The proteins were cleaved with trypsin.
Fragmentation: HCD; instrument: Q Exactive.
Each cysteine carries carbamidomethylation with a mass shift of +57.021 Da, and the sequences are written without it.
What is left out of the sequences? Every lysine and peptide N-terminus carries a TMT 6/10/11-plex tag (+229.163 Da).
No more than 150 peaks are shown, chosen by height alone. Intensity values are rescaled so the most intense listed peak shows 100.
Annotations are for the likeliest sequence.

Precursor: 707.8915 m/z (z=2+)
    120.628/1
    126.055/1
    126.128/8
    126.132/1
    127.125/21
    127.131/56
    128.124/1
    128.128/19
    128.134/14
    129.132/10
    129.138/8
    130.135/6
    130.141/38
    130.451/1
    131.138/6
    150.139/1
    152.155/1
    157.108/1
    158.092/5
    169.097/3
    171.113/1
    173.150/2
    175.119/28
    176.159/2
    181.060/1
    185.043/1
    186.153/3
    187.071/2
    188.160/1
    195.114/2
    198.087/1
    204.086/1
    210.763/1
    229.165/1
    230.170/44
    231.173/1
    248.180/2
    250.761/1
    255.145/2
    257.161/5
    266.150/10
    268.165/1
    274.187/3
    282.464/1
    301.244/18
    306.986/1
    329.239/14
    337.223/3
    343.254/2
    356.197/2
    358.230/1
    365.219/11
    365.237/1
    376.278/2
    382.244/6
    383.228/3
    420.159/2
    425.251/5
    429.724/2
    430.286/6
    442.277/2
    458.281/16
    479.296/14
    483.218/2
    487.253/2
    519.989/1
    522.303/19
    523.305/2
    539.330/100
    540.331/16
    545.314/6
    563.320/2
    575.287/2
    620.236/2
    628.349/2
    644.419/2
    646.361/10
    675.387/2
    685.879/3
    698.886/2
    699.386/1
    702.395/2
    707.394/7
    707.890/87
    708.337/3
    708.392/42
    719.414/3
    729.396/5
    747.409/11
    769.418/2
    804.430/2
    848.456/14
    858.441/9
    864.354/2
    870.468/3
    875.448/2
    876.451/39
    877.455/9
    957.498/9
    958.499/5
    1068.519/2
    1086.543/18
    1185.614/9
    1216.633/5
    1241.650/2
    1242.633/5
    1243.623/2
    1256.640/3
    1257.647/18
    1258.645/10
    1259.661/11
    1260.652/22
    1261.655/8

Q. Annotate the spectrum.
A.
y1 +R	175.119
y2 +V	274.187
y4 +PA	442.277
y5 +P	539.330
y7 +TE	769.418
y8 +T	870.468
y9 +S	957.498
y10 +E	1086.543
b1 +V	329.239
b2 +E	458.281
b3 +S	545.314
b4 +T	646.361
b5 +T	747.409
b6 +E	876.451
y1-H2O	157.108
y1-NH3	158.092
y2-NH3	257.161
y4-NH3	425.251
y5-NH3	522.303
b4-H2O	628.349
b5-H2O	729.396
b6-H2O	858.441
a1	301.244
a2	430.286
a5	719.414
a6	848.456
parent-H2O²⁺	698.886
parent²⁺	707.890
internal-PA	169.097
internal-AV	171.113
internal-PP	195.114
internal-PPA	266.150
internal-PAV	268.165
internal-PPAV	365.219
cleaved tag	230.170
reporter ion	126.128
reporter ion	126.132
reporter ion	127.125
reporter ion	127.131
reporter ion	128.124
reporter ion	128.128
reporter ion	128.134
reporter ion	129.132
reporter ion	129.138
reporter ion	130.135
reporter ion	130.141
reporter ion	131.138
cleaved tag iso1	231.173
y5-NH3 iso1	523.305
y5 iso1	540.331
parent-H2O²⁺ iso1	699.386
parent²⁺ iso1	708.392
b6 iso1	877.455
y9 iso1	958.499

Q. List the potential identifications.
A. VESTTEPPAVR
Conf.: confident, 99%

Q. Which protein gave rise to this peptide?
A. Protein transport protein Sec24C (SEC24C, P53992), residues 959 to 969.

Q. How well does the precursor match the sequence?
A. Error in ppm: +1.3 (calculated m/z 707.8906).

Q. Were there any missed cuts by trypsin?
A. No missed cleavages.